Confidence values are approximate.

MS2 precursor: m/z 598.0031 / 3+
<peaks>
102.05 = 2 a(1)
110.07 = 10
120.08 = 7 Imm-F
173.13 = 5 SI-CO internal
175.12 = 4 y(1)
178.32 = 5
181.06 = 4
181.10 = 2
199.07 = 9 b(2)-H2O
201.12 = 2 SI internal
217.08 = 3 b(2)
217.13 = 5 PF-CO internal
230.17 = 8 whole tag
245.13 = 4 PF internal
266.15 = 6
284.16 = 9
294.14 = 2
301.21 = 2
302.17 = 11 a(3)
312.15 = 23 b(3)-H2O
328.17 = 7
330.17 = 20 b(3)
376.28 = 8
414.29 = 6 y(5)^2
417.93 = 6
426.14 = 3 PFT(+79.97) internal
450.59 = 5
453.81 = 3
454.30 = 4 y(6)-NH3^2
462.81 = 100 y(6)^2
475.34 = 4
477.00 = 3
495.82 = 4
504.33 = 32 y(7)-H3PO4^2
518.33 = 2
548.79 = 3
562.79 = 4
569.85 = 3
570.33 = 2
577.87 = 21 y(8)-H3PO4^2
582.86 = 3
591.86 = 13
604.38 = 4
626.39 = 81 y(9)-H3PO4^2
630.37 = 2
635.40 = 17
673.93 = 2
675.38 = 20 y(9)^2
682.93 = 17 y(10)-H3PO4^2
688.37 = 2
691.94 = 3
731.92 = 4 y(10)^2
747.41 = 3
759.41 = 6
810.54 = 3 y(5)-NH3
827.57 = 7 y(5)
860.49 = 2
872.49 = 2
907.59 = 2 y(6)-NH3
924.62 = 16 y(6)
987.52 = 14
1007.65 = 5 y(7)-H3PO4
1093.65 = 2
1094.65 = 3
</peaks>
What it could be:
#1 (+42.01)-SSILPFT(+79.97)PPVVK(+229.16)R (almost certain)
Formula: C78[13C]4H136N18[15N]O23P | Monoisotopic mass: 1790.9899 Da | Mass error: -1.3 ppm | Explained intensity: 72% | Bonds covered: 6 of 12 | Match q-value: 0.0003 | From protein: Mothers against decapentaplegic homolog 2 (Smad2, Q62432) | Protein's organism: Mus musculus

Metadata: Origin (species): Mus musculus. Experimental condition: strain: C57BL/6J; material: quadriceps muscle; extract: TiO2 phosphopeptide enrichment (acetyl-lysine flow-through); sex: female; mixed groups: young, aged, aged + Corylin, pooled reference. enzyme=trypsin. The measurements were made on Orbitrap Fusion Lumos.